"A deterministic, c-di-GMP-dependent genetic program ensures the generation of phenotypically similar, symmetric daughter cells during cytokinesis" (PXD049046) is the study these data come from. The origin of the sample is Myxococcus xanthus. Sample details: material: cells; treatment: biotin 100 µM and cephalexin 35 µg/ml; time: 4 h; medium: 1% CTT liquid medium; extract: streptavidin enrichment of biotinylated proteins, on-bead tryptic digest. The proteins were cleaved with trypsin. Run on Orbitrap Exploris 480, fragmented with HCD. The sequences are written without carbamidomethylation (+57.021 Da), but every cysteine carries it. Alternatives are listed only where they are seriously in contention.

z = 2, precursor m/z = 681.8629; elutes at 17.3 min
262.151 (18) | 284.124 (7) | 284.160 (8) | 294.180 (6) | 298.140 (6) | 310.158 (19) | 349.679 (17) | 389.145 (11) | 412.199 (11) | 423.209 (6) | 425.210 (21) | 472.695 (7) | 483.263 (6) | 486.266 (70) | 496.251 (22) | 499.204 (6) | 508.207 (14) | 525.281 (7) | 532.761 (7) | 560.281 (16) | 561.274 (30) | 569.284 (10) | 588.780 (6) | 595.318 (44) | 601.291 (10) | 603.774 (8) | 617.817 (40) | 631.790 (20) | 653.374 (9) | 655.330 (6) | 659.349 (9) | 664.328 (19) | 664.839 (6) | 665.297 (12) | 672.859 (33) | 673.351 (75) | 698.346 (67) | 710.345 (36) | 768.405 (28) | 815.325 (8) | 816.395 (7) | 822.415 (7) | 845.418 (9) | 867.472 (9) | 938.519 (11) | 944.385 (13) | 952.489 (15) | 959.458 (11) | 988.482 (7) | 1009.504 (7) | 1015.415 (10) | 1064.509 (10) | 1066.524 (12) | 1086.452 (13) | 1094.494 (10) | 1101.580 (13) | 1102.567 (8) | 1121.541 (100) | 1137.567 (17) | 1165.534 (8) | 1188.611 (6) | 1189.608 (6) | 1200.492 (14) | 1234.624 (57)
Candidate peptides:
* KLGK[Biotin]DVAYSR [good]
Mods: biotinylation on K4 | Elemental formula: C60H99N17O17S | Error: -1.0 ppm | Intensity explained: 52% | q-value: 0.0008 | Measured neutral mass: 1361.711 Da | Residues whose order the peaks leave open: none
Assignments: y2+ 262.151 | internal GK[Biotin] 412.199 | y3+ 425.210 | y4+ 496.251 | internal LGK[Biotin] 525.281 | y7++ 532.761 | y8++ 561.274 | y5+ 595.318 | y9++ 617.817 | b4+ 653.374 | p-H2O++ 672.859 | p-NH3++ 673.351 | y6+ 710.345 | b5+ 768.405 | b6+ 867.472 | b7+ 938.519 | y7+ 1064.509 | b8+ 1101.580 | y8+ 1121.541 | b9+ 1188.611 | b9+ iso1 1189.608 | y9+ 1234.624